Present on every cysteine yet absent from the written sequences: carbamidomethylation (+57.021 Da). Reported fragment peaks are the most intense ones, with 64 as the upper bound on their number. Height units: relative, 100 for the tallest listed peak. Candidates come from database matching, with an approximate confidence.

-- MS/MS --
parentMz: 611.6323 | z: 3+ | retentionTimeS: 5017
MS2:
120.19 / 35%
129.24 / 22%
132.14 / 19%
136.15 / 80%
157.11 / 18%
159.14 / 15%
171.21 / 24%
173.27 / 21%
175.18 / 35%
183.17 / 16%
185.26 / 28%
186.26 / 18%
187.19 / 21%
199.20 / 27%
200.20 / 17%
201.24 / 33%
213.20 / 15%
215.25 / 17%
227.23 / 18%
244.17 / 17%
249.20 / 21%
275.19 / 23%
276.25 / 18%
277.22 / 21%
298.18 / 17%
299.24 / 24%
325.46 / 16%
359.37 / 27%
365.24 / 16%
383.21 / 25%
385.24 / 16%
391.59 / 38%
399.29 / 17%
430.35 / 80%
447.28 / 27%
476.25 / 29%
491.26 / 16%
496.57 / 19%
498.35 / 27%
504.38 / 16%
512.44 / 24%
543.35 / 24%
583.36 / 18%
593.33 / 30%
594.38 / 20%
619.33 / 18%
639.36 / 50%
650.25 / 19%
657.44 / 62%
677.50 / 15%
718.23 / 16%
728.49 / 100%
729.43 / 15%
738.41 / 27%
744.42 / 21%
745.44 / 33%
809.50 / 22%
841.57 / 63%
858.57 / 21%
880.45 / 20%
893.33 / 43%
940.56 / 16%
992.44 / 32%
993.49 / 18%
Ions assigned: 728.49 y7, 430.35 y4, 841.57 y8, 657.44 y6, 639.36 y6-H2O, 893.33 b7, 175.18 y1, 992.44 b8, 359.37 y3, 543.35 y5, 275.19 b2, 650.25 b5, 157.11 y1-H2O, 993.49 b8 M+1, 491.26 a4, 940.56 y9, 729.43 y7 M+1
Proposed sequence: NCPM[Oxidation]MDQVIANIAALR [low] or NCPMM[Oxidation]DQVIANIAALR [low]
The peaks do not settle the modification site.

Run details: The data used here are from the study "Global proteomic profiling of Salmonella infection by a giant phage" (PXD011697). The specimen is from Salmonella phage SPN3US. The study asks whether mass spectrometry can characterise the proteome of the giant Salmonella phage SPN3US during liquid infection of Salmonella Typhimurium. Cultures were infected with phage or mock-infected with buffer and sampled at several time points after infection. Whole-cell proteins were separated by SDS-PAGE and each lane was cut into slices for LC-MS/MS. Sample conditions: material: cells; medium: M9CA medium with glucose. Proteins were proteolysed with trypsin. MS instrument: Orbitrap Fusion Lumos. Fragment masses are of low resolution, good to about 0.5 m/z.